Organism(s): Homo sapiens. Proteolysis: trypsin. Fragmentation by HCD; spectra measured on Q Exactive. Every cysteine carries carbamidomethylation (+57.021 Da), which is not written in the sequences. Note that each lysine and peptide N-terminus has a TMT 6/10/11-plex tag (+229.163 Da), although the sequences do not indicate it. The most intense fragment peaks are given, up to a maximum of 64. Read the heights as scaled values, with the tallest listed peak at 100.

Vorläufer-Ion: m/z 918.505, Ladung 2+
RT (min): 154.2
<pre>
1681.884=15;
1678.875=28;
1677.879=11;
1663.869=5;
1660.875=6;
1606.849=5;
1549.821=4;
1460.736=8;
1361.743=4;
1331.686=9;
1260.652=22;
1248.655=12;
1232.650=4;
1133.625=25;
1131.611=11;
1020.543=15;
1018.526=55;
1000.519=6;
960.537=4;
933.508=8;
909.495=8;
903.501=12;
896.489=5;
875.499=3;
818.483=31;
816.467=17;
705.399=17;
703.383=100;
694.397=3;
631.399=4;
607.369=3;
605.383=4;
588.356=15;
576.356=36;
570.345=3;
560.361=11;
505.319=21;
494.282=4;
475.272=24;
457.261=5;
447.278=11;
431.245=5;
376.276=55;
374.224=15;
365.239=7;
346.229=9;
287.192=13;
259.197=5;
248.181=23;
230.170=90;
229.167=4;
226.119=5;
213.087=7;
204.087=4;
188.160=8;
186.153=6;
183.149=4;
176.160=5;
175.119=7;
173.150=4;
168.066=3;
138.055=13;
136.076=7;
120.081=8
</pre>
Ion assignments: tag ion (230.17), a1 (259.20), b1 (287.19), a2 (346.23), b2 (374.22), y1 (376.28), a3 (447.28), b3-H2O (457.26), b3 (475.27), y2 (505.32), a4 (560.36), b4-H2O (570.35), y3 (576.36), b4 (588.36), b5 (703.38), y4 (705.40), b6 (816.47), y5 (818.48), a7 (875.50), b7 (903.50), prec-H2O^2 (909.50), y6 (933.51), b8-H2O (1000.52), b8 (1018.53), y7 (1020.54), b9 (1131.61), y8 (1133.63), y9 (1248.66), b10 (1260.65), b11 (1331.69), y10 (1361.74), b12 (1460.74), y12 (1549.82)
Top candidate: GSTLDLSDLEAEK - very high, 99%
Elemental formula: C73[13C]8H136N16[15N]2O29; Explained intensity: 75%; Backbone bonds with an ion: 12 of 12; Source protein: Stearoyl-CoA desaturase (SCD, O00767); Residues: 197-209; Species: Homo sapiens; Observed mass: 1834.995 Da; Order not shown by the fragments: none